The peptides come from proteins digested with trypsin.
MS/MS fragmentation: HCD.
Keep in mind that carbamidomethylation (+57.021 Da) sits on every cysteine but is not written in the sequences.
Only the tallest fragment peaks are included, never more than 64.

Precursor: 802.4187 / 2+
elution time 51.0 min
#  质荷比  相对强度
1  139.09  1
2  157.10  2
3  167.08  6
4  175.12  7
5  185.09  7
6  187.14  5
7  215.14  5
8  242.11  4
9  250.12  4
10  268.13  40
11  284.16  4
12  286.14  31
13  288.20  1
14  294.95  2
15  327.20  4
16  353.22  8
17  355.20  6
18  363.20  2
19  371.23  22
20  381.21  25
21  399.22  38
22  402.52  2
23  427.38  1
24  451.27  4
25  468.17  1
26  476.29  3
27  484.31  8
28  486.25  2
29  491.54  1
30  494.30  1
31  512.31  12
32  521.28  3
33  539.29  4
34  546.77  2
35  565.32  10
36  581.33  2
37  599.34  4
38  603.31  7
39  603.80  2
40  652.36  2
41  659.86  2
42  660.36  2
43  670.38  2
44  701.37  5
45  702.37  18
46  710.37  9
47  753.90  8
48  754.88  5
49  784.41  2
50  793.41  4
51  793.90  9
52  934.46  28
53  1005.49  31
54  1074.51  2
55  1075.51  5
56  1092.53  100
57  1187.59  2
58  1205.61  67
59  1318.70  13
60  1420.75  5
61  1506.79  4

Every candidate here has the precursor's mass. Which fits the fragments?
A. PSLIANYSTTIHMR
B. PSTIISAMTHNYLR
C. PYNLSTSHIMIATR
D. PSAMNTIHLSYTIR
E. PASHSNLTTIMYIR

Option B: PSTIISAMTHNYLR. Matches (b and y ions) = 5 for A, 22 for B, 3 for C, 6 for D and 5 for E.

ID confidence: near certain, 99%
Ions assigned:
* 175.12 = y1 +R
* 288.20 = y2 +L
* 451.27 = y3 +Y
* 565.32 = y4 +N
* 702.37 = y5 +H
* 934.46 = y7 +MT
* 1005.49 = y8 +A
* 1092.53 = y9 +S
* 546.77 = y9(2+)
* 1205.61 = y10 +I
* 603.31 = y10(2+)
* 1318.70 = y11 +I
* 659.86 = y11(2+)
* 710.37 = y12(2+) +T
* 1506.79 = y13 +S
* 753.90 = y13(2+)
* 185.09 = b2 +PS
* 286.14 = b3 +T
* 399.22 = b4 +I
* 512.31 = b5 +I
* 599.34 = b6 +S
* 670.38 = b7 +A
* 1074.51 = y9-H2O
* 1075.51 = y9-NH3
* 1187.59 = y10-H2O
* 701.37 = y12-H2O(2+)
* 167.08 = b2-H2O
* 268.13 = b3-H2O
* 381.21 = b4-H2O
* 494.30 = b5-H2O
* 581.33 = b6-H2O
* 652.36 = b7-H2O
* 157.10 = a2
* 371.23 = a4
* 484.31 = a5
* 793.41 = precursor-H2O(2+)
* 793.90 = precursor-NH3(2+)
* 187.14 = internal TI-CO
* 215.14 = internal TI
* 660.36 = y11(2+) M+1